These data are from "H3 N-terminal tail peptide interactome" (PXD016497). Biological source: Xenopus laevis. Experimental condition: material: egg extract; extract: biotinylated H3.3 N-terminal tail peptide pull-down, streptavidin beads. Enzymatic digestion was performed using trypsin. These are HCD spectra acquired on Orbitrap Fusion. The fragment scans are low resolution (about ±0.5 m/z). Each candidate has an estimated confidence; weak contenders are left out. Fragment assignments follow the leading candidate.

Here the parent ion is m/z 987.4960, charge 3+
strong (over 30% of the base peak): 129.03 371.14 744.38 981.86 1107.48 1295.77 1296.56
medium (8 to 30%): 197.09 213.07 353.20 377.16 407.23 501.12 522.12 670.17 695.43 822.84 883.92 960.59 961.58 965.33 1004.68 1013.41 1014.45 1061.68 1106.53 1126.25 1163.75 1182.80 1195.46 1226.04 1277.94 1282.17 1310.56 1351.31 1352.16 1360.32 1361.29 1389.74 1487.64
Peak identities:
mz,ion
407.23,y3
522.12,y4
1107.48,y10
960.59,y18^2
1061.68,y20^2
1126.25,y21^2
1182.80,y22^2
1295.77,y24^2
1360.32,y25^2
371.14,b3
883.92,b16^2
1163.75,b22^2
1277.94,b24^2
129.03,y1-18
353.20,b3-18
1195.46,b11-18
1351.31,b25^2 or y25-18^2
981.86,precursor-18^3
Sequence: KIEPELESDATITSHDSSTNGLIDFIK (very likely, 90%)
Chemical formula: C128H206N32O48
Precursor mass error: -0.0 ppm
Bond coverage: 11 of 26
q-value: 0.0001
Species: Xenopus laevis
Measured neutral mass: 2959.466 Da
Stretches of unproven order: K1-I2, P4-E5, S8-D9, A10-D16, S18-L22, F25-K27